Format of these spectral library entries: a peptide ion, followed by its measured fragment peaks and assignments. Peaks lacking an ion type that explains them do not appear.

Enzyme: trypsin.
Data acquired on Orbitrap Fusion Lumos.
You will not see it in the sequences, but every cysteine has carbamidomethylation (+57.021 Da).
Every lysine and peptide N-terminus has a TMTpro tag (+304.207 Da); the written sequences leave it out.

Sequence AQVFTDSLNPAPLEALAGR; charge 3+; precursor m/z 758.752
120.081:0.25 = imm. F
141.102:0.04 = int(PA-CO)
169.097:0.04 = int(PA)
175.119:0.04 = y1
183.149:0.05 = int(PL-CO)
203.066:0.04 = int(DS)
211.144:0.05 = int(PL)
212.102:0.06 = int(NP)
217.081:0.04 = int(TD)
228.134:0.03 = int(QV)
249.123:0.04 = int(FT)
286.103:0.12 = int(TDS-H2O)
303.177:0.05 = y3
304.113:0.07 = int(TDS)
305.214:0.03 = intact tag
340.187:0.06 = int(PLE)
346.139:0.05 = int(FTD-H2O)
364.150:0.04 = int(FTD)
376.252:0.11 = b1
411.223:0.09 = int(APLE)
413.742:0.19 = y8++
416.261:0.04 = y4
487.297:0.16 = y5
504.309:0.48 = b2
524.308:0.03 = int(PLEAL)
575.382:0.08 = a3
603.377:1.00 = b3
616.339:0.13 = y6
722.451:0.04 = a4
729.424:0.09 = y7
750.445:0.49 = b4
809.451:0.05 = y8-NH3
826.476:0.78 = y8
851.492:0.10 = b5
897.514:0.13 = y9
966.519:0.15 = b6
977.541:0.03 = y10-NH3
994.566:0.94 = y10
1025.559:0.02 = a7
1035.540:0.26 = b7-H2O
1053.552:0.16 = b7
1091.580:0.04 = y11-NH3
1108.608:0.25 = y11
1148.626:0.03 = b8-H2O
1166.635:0.04 = b8
1280.679:0.06 = b9
Confidence: 99%

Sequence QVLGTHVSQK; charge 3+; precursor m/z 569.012
110.071:0.75 = imm. H
209.139:0.07 = int(HV-CO)
211.119:0.03 = int(TH-CO)
237.134:0.07 = int(HV)
239.113:0.03 = int(TH)
296.134:0.02 = int(GTH)
305.214:0.08 = intact tag
433.272:0.32 = b1
451.320:0.35 = y1
461.774:0.15 = b6-H2O++
470.779:0.35 = b6++
532.340:0.41 = b2
554.824:0.06 = b8-H2O++
562.350:0.06 = y2-NH3
579.378:0.17 = y2
645.424:0.27 = b3
648.399:0.03 = y3-H2O
649.385:0.04 = y3-NH3
666.409:1.00 = y3
702.446:0.34 = b4
765.479:0.32 = y4
785.482:0.28 = b5-H2O
803.493:0.74 = b5
902.538:0.04 = y5
912.561:0.02 = a6
922.538:0.02 = b6-H2O
940.547:0.05 = b6
1039.622:0.02 = b7
1060.607:0.04 = y7
1173.684:0.02 = y8
Confidence: 99%